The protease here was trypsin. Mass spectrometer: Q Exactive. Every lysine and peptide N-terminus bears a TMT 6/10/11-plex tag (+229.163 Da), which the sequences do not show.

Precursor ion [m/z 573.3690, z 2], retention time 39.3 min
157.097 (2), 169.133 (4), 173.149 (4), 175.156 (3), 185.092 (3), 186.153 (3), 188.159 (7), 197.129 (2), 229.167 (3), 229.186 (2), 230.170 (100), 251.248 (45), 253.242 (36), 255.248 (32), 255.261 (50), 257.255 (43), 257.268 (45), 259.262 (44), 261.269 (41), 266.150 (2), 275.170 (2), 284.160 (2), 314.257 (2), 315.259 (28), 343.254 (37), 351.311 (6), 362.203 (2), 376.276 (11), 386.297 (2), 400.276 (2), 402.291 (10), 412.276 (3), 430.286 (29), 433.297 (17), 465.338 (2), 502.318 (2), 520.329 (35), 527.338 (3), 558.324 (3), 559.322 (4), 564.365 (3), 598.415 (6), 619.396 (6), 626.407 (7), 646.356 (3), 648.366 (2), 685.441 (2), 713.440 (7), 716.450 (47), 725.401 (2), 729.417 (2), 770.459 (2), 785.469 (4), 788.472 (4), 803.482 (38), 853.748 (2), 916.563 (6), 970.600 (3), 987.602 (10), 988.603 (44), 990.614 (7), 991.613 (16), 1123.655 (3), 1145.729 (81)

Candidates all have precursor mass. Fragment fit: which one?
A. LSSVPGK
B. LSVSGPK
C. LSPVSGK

C, that is, LSPVSGK. Looking at matched b and y ions, we get 8 for A, 6 for B and 12 for C.

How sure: confident, 99%
Identified fragments:
376.276 → y1 +K
433.297 → y2 +G
520.329 → y3 +S
619.396 → y4 +V
716.450 → y5 +P
803.482 → y6 +S
343.254 → b1 +L
430.286 → b2 +S
527.338 → b3 +P
626.407 → b4 +V
713.440 → b5 +S
770.459 → b6 +G
502.318 → y3-H2O
785.469 → y6-H2O
412.276 → b2-H2O
315.259 → a1
402.291 → a2
598.415 → a4
685.441 → a5
564.365 → precursor-H2O++
1145.729 → precursor
266.150 → internal-SPV-H2O
284.160 → internal-SPV
230.170 → intact tag